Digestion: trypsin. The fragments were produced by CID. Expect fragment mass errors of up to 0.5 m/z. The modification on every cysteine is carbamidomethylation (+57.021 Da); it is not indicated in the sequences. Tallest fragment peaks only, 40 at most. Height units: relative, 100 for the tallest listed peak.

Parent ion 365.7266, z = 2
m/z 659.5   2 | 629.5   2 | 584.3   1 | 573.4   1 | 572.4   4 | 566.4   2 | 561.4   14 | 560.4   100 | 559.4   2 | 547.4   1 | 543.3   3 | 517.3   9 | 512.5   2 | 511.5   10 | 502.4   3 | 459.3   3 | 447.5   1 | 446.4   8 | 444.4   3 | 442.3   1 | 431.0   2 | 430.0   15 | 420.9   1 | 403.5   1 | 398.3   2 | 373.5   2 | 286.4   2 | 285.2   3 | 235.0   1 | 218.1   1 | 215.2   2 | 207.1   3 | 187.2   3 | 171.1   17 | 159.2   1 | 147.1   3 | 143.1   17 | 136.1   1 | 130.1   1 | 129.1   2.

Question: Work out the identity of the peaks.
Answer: y5 = 560.4 | a2 = 143.1 | b2 = 171.1 | y5 M+1 = 561.4 | y4 = 446.4 | b3 = 285.2 | y1 = 147.1 | y5-NH3 = 543.3 | b6-H2O = 566.4 | y6 = 659.5 | y4 M+1 = 447.5

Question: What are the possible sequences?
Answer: AVNLSVK
Confidence: 0.95